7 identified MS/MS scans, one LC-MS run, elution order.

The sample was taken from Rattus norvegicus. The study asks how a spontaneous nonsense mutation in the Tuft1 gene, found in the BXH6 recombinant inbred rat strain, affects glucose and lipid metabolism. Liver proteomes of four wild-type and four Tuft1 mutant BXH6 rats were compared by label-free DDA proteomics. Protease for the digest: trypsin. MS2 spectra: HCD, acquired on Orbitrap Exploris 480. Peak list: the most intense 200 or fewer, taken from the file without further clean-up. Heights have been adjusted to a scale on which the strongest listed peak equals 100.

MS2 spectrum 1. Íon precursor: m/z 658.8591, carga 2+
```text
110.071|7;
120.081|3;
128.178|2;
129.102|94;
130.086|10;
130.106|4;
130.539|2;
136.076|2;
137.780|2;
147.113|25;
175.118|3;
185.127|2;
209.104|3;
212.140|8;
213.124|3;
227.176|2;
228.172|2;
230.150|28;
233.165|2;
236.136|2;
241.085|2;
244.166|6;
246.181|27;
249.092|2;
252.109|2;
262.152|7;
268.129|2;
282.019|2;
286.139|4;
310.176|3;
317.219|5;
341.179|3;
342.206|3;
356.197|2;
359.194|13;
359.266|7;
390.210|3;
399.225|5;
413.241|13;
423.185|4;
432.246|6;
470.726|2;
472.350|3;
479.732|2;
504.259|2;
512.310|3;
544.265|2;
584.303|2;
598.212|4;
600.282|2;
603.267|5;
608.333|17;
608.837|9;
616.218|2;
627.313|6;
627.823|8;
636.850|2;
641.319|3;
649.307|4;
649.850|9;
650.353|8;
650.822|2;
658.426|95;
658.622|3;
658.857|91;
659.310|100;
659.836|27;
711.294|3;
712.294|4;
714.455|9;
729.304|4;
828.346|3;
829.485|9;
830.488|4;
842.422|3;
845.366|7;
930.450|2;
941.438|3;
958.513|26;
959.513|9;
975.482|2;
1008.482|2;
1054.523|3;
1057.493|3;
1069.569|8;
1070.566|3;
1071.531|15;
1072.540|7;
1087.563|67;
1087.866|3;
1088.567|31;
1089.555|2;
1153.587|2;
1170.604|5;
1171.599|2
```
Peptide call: TKEEDNQLIVK, secure, 99%
Modified residues: none | Chemical formula: C56H97N15O21 | Theoretical neutral mass: 1315.6983 Da | Backbone bonds with an ion: 9 of 10 | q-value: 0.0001
Peak annotations:
129.10: y1-H2O
130.09: y1-NH3
130.11: y1-H2O isotope
147.11: y1
212.14: b2-H2O
213.12: b2-NH3
227.18: int(LI)
228.17: y2-H2O
230.15: b2
246.18: y2
341.18: b3-H2O
359.19: b3
359.27: y3
423.19: b7++
470.73: b8-H2O++
472.35: y4
479.73: b8++
603.27: b5
608.33: y10++
608.84: y10++ isotope
649.85: precursor-H2O++
650.35: precursor-H2O++ isotope
658.86: precursor++
714.46: y6
828.35: b7-NH3
829.49: y7
830.49: y7 isotope
845.37: b7
958.51: y8
959.51: y8 isotope
1071.53: b9
1072.54: b9 isotope
1087.56: y9
1088.57: y9 isotope
1153.59: b10-NH3
1170.60: b10
1171.60: b10 isotope

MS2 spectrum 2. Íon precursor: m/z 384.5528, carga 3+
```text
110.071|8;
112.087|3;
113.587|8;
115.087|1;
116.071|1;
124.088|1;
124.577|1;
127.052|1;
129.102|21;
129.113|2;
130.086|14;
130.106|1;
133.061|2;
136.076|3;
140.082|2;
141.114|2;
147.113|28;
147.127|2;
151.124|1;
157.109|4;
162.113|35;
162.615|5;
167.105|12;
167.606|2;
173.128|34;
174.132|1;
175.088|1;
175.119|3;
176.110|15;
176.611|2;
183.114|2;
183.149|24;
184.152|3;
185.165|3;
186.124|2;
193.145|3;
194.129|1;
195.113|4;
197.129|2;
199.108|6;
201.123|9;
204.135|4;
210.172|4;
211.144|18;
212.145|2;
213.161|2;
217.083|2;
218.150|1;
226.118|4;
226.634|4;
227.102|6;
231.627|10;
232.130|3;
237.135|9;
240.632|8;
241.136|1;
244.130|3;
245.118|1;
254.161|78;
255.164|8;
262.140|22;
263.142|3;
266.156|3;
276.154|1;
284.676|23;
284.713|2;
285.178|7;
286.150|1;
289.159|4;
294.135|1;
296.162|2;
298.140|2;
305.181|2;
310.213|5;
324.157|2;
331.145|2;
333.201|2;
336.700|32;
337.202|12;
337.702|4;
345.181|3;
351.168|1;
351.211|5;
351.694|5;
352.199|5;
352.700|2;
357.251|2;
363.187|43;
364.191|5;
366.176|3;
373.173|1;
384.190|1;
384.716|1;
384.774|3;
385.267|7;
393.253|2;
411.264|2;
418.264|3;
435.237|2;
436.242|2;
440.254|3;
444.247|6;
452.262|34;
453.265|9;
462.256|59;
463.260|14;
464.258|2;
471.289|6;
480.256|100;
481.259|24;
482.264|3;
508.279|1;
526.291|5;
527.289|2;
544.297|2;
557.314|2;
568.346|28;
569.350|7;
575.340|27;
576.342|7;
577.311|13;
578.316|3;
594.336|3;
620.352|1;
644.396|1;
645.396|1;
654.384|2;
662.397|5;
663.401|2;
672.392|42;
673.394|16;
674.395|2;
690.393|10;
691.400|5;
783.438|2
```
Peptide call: RPPEPLVTDK, secure, 99%
Modified residues: none | Chemical formula: C51H86N14O16 | Theoretical neutral mass: 1150.6346 Da | Backbone bonds with an ion: 8 of 9 | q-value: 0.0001
Peak annotations:
112.09: Imm-R-NH3
129.10: y1-H2O
129.11: a1
130.09: y1-NH3
130.11: y1-H2O isotope
147.11: y1
167.11: b3-H2O++
167.61: b3-H2O++ isotope
173.13: int(VT-CO)
174.13: int(VT-CO) isotope
176.11: b3++
176.61: b3++ isotope
183.11: int(VT-H2O)
183.15: int(PL-CO)
184.15: int(PL-CO) isotope
185.17: int(LV-CO)
195.11: int(PP)
199.11: int(PE-CO)
201.12: int(VT)
211.14: int(PL)
212.15: int(PL) isotope
213.16: int(LV)
217.08: int(TD)
227.10: int(PE)
237.14: b2-NH3
240.63: b4++
241.14: b4++ isotope
244.13: y2-H2O
254.16: b2
255.16: b2 isotope
262.14: y2
263.14: y2 isotope
289.16: b5++
310.21: int(PLV)
324.16: int(PPE)
333.20: b3-H2O
336.70: y6++
337.20: y6++ isotope
337.70: y6++ 2nd isotope
351.21: b3
363.19: y3
364.19: y3 isotope
444.25: y4-H2O
452.26: a4
453.27: a4 isotope
462.26: y4
463.26: y4 isotope
480.26: b4
481.26: b4 isotope
482.26: b4 2nd isotope
575.34: y5
576.34: y5 isotope
577.31: b5
578.32: b5 isotope
654.38: y6-H2O
662.40: a6
663.40: a6 isotope
672.39: y6
673.39: y6 isotope
674.40: y6 2nd isotope
690.39: b6
691.40: b6 isotope

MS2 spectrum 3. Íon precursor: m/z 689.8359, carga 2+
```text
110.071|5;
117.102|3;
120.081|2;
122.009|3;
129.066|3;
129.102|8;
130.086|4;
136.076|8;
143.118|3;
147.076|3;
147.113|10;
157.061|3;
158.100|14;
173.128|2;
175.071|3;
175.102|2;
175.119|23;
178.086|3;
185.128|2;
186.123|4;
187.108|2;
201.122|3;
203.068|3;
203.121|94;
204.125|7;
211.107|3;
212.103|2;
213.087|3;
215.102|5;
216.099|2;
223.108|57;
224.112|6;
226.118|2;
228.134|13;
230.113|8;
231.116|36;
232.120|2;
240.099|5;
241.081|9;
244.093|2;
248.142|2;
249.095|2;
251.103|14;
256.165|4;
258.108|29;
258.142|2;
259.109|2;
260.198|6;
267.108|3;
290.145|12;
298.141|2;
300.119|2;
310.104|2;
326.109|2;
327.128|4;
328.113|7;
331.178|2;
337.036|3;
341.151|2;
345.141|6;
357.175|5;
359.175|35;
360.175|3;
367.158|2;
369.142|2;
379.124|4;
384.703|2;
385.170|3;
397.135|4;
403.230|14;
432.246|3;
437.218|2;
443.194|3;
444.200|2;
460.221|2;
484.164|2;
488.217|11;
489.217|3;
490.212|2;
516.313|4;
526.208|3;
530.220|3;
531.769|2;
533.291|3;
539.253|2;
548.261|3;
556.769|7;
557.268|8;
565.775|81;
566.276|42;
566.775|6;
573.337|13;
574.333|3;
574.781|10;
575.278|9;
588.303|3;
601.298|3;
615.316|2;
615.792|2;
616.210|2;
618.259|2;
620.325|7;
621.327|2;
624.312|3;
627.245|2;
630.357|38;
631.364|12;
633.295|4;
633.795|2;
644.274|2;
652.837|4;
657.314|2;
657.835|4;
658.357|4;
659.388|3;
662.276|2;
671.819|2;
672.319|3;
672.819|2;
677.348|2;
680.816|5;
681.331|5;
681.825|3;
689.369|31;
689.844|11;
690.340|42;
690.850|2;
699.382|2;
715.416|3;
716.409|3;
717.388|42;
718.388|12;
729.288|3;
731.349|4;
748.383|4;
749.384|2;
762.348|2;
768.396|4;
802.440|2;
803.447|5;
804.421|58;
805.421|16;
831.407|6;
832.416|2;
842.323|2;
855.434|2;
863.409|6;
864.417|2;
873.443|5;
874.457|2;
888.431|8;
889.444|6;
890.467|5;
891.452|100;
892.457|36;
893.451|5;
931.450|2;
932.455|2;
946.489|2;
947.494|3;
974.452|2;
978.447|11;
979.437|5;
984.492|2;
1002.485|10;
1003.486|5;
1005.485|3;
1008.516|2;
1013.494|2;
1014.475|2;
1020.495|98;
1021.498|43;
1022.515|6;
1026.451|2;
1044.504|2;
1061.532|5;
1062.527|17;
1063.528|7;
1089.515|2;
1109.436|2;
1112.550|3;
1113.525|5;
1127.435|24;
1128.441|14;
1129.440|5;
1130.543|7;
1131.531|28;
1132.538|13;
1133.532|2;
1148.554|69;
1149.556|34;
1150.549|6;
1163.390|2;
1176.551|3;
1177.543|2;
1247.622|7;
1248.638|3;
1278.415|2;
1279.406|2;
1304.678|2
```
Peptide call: MVQESSSGGLLDR, secure, 99%
Modified residues: none | Chemical formula: C55H95N17O22S | Theoretical neutral mass: 1377.6558 Da | Backbone bonds with an ion: 12 of 12 | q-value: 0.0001
Peak annotations:
147.08: int(SS-CO)
157.06: int(SS-H2O)
175.07: int(SS)
175.12: y1
203.12: a2
204.13: a2 isotope
228.13: int(VQ)
230.11: int(QE-CO)
231.12: b2
232.12: b2 isotope
240.10: int(QE-H2O)
258.11: int(QE)
259.11: int(QE) isotope
290.15: y2
327.13: int(QES-H2O)
331.18: a3
345.14: int(QES)
357.18: int(VQE)
359.18: b3
360.18: b3 isotope
403.23: y3
460.22: a4
488.22: b4
489.22: b4 isotope
516.31: y4
565.78: y11-H2O++
566.28: y11-H2O++ isotope
566.78: y11-H2O++ 2nd isotope
573.34: y5
574.78: y11++
575.28: y11++ isotope
624.31: y12++
630.36: y6
631.36: y6 isotope
644.27: b6-H2O
662.28: b6
699.38: y7-H2O
717.39: y7
718.39: y7 isotope
804.42: y8
805.42: y8 isotope
873.44: y9-H2O
891.45: y9
892.46: y9 isotope
1002.49: y10-H2O
1003.49: y10-H2O isotope
1020.50: y10
1021.50: y10 isotope
1061.53: a11
1089.52: b11
1130.54: y11-H2O
1131.53: y11-NH3
1132.54: y11-NH3 isotope
1133.53: y11-NH3 2nd isotope
1148.55: y11
1149.56: y11 isotope
1150.55: y11 2nd isotope
1247.62: y12

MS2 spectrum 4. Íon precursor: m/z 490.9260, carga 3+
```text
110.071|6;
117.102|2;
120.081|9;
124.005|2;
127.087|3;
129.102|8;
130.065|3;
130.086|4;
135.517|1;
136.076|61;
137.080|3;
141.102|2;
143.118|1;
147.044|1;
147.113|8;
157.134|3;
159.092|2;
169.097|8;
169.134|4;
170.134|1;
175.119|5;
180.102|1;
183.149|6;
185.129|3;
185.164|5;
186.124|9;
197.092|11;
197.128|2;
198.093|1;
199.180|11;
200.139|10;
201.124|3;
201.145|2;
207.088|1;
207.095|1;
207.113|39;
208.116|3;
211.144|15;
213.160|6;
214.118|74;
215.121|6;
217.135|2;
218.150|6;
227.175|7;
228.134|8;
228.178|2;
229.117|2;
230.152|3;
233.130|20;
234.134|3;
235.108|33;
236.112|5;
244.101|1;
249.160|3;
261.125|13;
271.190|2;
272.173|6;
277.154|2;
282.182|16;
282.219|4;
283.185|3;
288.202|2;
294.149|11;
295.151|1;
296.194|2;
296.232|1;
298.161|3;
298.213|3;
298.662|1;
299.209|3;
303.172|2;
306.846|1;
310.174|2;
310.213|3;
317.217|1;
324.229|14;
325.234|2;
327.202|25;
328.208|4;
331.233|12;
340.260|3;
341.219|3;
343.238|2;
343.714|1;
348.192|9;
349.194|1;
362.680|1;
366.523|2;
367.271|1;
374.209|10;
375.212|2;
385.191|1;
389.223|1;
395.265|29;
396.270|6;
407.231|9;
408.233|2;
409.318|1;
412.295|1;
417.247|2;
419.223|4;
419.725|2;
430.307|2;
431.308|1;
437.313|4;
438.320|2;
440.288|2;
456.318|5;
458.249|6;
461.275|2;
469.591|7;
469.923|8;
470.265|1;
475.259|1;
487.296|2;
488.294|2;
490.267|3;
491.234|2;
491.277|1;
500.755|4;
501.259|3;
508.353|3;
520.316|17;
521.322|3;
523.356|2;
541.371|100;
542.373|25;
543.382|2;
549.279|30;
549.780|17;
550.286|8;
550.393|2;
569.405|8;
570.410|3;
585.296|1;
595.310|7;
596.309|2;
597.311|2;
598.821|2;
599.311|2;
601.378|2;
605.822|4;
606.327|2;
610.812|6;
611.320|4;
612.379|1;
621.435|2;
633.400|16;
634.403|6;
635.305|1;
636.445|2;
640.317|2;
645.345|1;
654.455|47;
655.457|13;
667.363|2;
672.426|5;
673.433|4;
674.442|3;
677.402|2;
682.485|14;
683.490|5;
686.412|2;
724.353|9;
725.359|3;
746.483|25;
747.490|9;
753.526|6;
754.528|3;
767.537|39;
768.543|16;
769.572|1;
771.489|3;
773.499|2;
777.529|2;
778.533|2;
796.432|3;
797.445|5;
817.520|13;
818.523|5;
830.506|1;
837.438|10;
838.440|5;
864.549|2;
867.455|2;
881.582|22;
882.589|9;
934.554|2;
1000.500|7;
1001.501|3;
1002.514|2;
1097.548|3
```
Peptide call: M(ox)LIPYIEHWPR, secure, 99%
Modified residues: oxidation on M1 | Chemical formula: C70H103N17O16S | Theoretical neutral mass: 1469.7489 Da | Backbone bonds with an ion: 9 of 10 | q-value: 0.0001
Peak annotations:
110.07: Imm-H
136.08: Imm-Y
137.08: Imm-Y isotope
159.09: Imm-W
175.12: y1
197.13: b2-CH4SO
233.13: a2
234.13: a2 isotope
261.13: b2
272.17: y2
298.16: y4++
298.66: y4++ isotope
310.21: b3-CH4SO
324.23: int(LIP)
325.23: int(LIP) isotope
362.68: y5++
366.52: y8+++
374.21: b3
375.21: b3 isotope
419.22: y6++
419.73: y6++ isotope
458.25: y3
469.59: precursor-CH4SO+++
469.92: precursor-CH4SO+++ isotope
500.76: y7++
501.26: y7++ isotope
549.28: y8++
549.78: y8++ isotope
550.29: y8++ 2nd isotope
595.31: y4
596.31: y4 isotope
597.31: y9-NH3++
605.82: y9++
606.33: y9++ isotope
724.35: y5
725.36: y5 isotope
837.44: y6
838.44: y6 isotope
1000.50: y7
1001.50: y7 isotope
1097.55: y8
Further peaks fit a co-eluting peptide: YALLLLM(ox)K (2+, m/z 490.80): y1 147.11, b2 235.11, y2 294.15, b3 348.19, y3 407.23, b4 461.28, y4 520.32, y5 633.40, y6 746.48, y7 817.52

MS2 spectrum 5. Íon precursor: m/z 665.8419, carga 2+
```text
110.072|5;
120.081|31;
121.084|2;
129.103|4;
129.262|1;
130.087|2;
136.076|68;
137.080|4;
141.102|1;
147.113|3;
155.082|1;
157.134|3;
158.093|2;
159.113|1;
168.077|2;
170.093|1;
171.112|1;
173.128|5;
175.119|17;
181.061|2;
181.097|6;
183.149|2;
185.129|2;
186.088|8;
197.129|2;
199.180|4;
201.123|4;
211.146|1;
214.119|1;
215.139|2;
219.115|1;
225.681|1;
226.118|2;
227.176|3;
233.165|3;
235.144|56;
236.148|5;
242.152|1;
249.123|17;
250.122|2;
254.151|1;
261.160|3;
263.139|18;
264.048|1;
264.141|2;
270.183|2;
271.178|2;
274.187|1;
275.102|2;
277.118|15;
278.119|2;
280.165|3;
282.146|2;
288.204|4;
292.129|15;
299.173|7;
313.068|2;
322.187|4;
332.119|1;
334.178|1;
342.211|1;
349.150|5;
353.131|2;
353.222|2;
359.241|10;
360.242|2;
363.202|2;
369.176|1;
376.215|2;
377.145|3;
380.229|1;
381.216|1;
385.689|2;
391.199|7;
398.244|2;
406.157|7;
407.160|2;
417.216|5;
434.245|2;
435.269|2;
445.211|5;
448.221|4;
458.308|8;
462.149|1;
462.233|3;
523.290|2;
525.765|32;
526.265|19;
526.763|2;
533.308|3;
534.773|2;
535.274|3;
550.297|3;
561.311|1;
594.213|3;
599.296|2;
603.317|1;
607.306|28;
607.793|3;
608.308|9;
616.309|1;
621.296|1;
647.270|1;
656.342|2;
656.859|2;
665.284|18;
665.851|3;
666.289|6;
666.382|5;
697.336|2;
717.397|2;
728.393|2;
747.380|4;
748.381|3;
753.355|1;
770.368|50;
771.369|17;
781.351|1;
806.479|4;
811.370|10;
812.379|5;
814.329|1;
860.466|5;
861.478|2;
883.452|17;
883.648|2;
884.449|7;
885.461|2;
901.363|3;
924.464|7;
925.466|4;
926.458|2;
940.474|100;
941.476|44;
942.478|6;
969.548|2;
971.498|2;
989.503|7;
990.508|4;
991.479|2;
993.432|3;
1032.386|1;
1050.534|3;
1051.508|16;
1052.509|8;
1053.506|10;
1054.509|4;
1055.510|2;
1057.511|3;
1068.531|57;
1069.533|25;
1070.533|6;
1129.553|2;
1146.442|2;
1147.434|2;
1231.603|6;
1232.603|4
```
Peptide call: VYQGLYC(mmts)VAIR, secure, 99%
Modified residues: methylthio (MMTS) blocking on C7 | Chemical formula: C60H95N15O15S2 | Theoretical neutral mass: 1329.6573 Da | Backbone bonds with an ion: 10 of 10 | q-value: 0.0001
Peak annotations:
136.08: Imm-Y
137.08: Imm-Y isotope
157.13: int(AI-CO)
158.09: y1-NH3
171.11: int(GL)
175.12: y1
185.13: int(AI)
186.09: int(QG)
235.14: a2
236.15: a2 isotope
263.14: b2
264.14: b2 isotope
271.18: y2-NH3
288.20: y2
292.13: int(YQ)
299.17: int(QGL)
313.07: int(YC(mmts))
334.18: int(GLY)
342.21: y3-NH3
349.15: int(YQG)
359.24: y3
360.24: y3 isotope
363.20: a3
385.69: y6++
391.20: b3
448.22: b4
458.31: y4
462.23: y8-NH3++
533.31: a5
534.77: y9++
561.31: b5
607.31: y5
607.79: y10-NH3++
608.31: y5 isotope
616.31: y10++
770.37: y6
771.37: y6 isotope
883.45: y7
884.45: y7 isotope
940.47: y8
941.48: y8 isotope
942.48: y8 2nd isotope
1051.51: y9-NH3
1052.51: y9-NH3 isotope
1068.53: y9
1069.53: y9 isotope
1070.53: y9 2nd isotope
1231.60: y10
1232.60: y10 isotope
Further peaks fit a co-eluting peptide: FEELNM(ox)DLFR (2+, m/z 665.31): b2 277.12, y2 322.19, y3 435.27, y4 550.30, y5 697.34, y7 924.46, y8 1053.51

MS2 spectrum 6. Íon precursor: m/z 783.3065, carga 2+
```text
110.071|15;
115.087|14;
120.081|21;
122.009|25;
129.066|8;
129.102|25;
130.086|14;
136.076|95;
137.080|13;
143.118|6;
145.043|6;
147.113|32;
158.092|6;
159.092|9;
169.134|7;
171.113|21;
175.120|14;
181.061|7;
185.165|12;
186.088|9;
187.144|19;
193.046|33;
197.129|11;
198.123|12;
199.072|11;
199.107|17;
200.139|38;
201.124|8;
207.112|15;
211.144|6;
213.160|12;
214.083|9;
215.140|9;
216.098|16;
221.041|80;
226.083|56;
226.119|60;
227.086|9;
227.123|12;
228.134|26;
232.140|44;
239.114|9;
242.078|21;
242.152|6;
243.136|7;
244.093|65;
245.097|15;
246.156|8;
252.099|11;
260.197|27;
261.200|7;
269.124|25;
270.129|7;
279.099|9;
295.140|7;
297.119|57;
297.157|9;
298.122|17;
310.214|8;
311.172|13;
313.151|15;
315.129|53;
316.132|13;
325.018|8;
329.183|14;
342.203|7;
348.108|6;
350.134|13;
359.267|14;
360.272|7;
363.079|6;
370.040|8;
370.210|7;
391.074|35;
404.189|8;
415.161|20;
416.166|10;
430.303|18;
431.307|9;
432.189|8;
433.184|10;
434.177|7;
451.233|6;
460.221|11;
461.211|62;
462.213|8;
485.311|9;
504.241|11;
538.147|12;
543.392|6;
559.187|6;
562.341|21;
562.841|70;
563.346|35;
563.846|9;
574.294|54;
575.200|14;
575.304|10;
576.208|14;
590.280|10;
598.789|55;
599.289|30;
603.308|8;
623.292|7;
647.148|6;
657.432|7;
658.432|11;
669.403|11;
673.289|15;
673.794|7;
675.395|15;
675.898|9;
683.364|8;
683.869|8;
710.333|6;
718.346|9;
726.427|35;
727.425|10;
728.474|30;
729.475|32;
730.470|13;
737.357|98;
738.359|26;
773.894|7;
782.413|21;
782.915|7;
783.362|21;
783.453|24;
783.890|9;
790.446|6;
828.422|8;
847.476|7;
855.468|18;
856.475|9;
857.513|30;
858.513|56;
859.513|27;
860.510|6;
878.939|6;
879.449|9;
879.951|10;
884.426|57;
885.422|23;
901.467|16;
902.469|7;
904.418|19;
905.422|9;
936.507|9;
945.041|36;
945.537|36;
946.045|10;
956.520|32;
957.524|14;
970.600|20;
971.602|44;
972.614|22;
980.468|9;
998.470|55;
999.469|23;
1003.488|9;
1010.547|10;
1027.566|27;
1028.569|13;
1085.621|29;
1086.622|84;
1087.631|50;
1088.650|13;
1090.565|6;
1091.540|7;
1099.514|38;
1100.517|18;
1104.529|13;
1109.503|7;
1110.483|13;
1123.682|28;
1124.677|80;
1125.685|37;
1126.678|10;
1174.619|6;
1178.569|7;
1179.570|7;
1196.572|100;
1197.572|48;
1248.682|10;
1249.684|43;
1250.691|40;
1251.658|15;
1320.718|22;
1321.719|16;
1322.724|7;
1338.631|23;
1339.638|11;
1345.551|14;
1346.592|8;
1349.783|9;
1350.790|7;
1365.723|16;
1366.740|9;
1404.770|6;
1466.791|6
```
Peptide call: C(mmts)AC(mmts)PTNFYLGGDGR, secure, 99%
Modified residues: methylthio (MMTS) blocking on C1 and methylthio (MMTS) blocking on C3 | Chemical formula: C64H96N18O20S4 | Theoretical neutral mass: 1564.5931 Da | Backbone bonds with an ion: 11 of 13 | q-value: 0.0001
Peak annotations:
120.08: Imm-F
122.01: a1
136.08: Imm-Y
137.08: Imm-Y isotope
158.09: y1-NH3
175.12: y1
193.05: a2
221.04: b2
228.13: int(LGG)
232.14: y2
295.14: int(PTN-H2O)
313.15: int(PTN)
348.11: int(C(mmts)PT)
370.04: b3
404.19: y4
460.22: int(PTNF)
461.21: y5
462.21: y5 isotope
574.29: y6
590.28: y11-NH3++
598.79: y11++
599.29: y11++ isotope
673.29: y12++
673.79: y12++ isotope
737.36: y7
738.36: y7 isotope
884.43: y8
998.47: y9
999.47: y9 isotope
1099.51: y10
1100.52: y10 isotope
1178.57: y11-H2O
1179.57: y11-H2O isotope
1196.57: y11
1197.57: y11 isotope
Further peaks fit a co-eluting peptide: ENAYDLEANLAVLK (2+, m/z 781.91): y1 147.11, b2 244.09, y2 260.20, b3 315.13, y3 359.27, y4 430.30, y6 657.43, y8 857.51, y9 970.60, y10 1085.62, y11 1248.68

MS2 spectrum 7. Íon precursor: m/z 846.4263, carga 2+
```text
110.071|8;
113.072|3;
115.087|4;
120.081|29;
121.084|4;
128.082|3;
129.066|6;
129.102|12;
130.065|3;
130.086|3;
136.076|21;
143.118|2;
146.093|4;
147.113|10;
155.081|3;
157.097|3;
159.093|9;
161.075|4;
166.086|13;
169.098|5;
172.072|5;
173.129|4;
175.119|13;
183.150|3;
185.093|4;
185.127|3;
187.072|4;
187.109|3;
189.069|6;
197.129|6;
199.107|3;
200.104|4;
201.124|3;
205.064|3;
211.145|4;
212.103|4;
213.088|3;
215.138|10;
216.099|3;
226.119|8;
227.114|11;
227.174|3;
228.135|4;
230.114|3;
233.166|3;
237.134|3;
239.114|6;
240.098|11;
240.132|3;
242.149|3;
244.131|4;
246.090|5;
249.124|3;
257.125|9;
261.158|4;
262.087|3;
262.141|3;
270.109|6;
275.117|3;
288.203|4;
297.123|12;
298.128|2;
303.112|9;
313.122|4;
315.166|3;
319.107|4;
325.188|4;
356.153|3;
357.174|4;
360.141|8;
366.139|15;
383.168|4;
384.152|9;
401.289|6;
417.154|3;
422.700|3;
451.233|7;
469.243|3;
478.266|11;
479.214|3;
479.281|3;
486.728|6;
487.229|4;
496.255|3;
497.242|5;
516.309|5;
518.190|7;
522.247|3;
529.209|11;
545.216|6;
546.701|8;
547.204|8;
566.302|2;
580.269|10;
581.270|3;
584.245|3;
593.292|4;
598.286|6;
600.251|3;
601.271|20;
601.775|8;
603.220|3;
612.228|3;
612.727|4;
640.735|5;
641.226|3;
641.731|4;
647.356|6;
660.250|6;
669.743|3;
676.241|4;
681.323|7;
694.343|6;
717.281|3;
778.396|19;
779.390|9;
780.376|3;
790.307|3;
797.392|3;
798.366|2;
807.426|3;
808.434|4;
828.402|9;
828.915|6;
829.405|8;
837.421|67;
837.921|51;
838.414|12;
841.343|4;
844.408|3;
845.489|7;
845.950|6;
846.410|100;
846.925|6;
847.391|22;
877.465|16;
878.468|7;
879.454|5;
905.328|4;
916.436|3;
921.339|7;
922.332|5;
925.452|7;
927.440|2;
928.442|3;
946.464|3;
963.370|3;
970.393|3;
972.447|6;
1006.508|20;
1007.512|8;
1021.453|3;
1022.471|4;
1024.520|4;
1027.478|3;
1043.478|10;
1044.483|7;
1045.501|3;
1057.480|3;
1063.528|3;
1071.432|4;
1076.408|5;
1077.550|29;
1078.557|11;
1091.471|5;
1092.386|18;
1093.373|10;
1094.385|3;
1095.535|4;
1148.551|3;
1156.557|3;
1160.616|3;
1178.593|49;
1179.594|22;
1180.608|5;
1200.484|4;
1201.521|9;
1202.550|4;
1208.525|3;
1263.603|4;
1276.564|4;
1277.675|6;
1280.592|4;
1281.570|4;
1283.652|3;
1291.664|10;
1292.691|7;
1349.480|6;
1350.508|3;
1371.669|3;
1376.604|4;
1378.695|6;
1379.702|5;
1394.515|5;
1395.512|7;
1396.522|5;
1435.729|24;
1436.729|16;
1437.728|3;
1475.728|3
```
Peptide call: QQGSITAEVMMDILR, secure, 99%
Modified residues: none | Chemical formula: C70H122N20O24S2 | Theoretical neutral mass: 1690.8382 Da | Backbone bonds with an ion: 13 of 14 | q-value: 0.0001
Peak annotations:
175.12: y1
239.11: b2-H2O
240.10: b2-NH3
257.13: b2
288.20: y2
297.12: b3-NH3
298.13: b3-NH3 isotope
383.17: b4-H2O
384.15: b4-NH3
401.29: y3
496.26: b5-H2O
497.24: b5-NH3
516.31: y4
598.29: b6-NH3
647.36: y5
778.40: y6
798.37: b8-NH3
837.42: precursor-H2O++
837.92: precursor-H2O++ isotope
877.47: y7
878.47: y7 isotope
1006.51: y8
1007.51: y8 isotope
1027.48: b10-H2O
1045.50: b10
1077.55: y9
1078.56: y9 isotope
1178.59: y10
1179.59: y10 isotope
1291.66: y11
1378.70: y12
1379.70: y12 isotope
1435.73: y13
1436.73: y13 isotope
1437.73: y13 2nd isotope
Further peaks fit a co-eluting peptide: DPGMGAM(ox)GGMGGGMGGGMF (2+, m/z 845.82): y1 166.09, b2 213.09, b3 270.11, b6 529.21, b7 676.24, b13 1092.39